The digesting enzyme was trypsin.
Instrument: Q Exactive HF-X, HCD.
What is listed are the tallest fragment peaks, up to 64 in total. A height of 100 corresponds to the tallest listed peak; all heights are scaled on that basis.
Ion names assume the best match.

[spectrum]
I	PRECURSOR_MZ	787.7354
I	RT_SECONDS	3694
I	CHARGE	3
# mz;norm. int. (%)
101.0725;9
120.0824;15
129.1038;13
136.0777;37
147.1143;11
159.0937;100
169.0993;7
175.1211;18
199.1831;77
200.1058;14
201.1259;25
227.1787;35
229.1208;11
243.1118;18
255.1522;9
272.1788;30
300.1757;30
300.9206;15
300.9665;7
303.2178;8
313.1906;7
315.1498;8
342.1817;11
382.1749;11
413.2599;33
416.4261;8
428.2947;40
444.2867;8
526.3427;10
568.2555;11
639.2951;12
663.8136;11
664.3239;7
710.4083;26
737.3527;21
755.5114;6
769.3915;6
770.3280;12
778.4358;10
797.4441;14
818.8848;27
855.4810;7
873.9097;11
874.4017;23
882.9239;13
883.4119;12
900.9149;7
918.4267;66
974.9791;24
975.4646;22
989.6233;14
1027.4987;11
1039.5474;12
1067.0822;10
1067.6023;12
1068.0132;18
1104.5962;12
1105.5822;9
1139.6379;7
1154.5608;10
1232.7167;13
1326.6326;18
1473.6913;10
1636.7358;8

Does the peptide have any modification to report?
No reportable modification.

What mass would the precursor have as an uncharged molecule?
(m/z − 1.00728) × 3 = 2360.184 Da.

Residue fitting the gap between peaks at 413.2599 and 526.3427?
gap=113.0828; residue=leucine or isoleucine (L/I); residue mass=113.0841

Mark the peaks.
175.1211 [y1]; 303.2178 [y2]; 710.4083 [y5]; 797.4441 [y6]; 1039.5474 [y8]; 1154.5608 [y9]; 1326.6326 [y11]; 663.8136 [y11^2]; 1473.6913 [y12]; 737.3527 [y12^2]; 1636.7358 [y13]; 818.8848 [y13^2]; 882.9239 [y14^2]; 918.4267 [y15^2]; 974.9791 [y16^2]; 1068.0132 [y17^2]; 227.1787 [b2]; 413.2599 [b3]; 526.3427 [b4]; 873.9097 [y14-18^2]; 874.4017 [y14-17^2]; 199.1831 [a2]; 200.1058 [AQ internal]; 243.1118 [NQ internal]; 272.1788 [LW-28 internal]; 300.1757 [LW internal]; 313.1906 [LAQ internal]; 101.0725 [imm Q]; 120.0824 [imm F]; 136.0777 [imm Y]; 159.0937 [imm W]

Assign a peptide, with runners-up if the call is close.
LLWLAQYFGDDNQSPFYKR, firm, 99%

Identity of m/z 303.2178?
m/z 303.2178 is y2: the last 2 residues (KR), charge 1+.

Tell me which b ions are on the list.
b2, b3 and b4.

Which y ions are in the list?
y1, y2, y5, y6, y8, y9, y11, y12, y13, y14, y15, y16 and y17.